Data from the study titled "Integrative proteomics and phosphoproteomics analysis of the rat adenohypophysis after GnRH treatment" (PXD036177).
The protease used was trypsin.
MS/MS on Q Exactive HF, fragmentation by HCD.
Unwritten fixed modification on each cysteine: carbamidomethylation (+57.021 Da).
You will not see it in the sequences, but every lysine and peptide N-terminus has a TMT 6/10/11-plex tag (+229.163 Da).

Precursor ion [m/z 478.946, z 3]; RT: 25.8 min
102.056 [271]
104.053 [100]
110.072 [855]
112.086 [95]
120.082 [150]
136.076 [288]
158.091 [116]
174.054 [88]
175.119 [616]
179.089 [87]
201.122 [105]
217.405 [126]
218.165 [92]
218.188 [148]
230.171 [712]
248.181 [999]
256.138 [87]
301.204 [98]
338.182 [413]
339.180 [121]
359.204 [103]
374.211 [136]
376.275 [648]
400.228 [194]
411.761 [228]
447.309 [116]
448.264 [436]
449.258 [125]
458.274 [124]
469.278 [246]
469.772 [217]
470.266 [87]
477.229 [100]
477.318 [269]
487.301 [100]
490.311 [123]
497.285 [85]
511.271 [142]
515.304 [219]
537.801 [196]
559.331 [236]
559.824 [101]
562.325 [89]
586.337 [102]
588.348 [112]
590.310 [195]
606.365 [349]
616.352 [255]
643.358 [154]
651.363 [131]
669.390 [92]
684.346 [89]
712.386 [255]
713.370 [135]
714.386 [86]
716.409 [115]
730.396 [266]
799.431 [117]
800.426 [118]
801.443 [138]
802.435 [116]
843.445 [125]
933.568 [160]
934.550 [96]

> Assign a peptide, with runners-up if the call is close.
LGDQSVETK
Est. probability: 99%

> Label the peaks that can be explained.
102.056 → imm. E
230.171 → intact tag
376.275 → y1
477.318 → y2
487.301 → a3
497.285 → b3-H2O
515.304 → b3
588.348 → y3-H2O
606.365 → y3
643.358 → b4
712.386 → b5-H2O
713.370 → b5-NH3
730.396 → b5

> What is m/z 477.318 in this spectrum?
The m/z 477.318 peak is y2, meaning the last 2 residues (TK), charge 1+.

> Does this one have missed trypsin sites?
The peptide contains none.

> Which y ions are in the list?
y1, y2 and y3.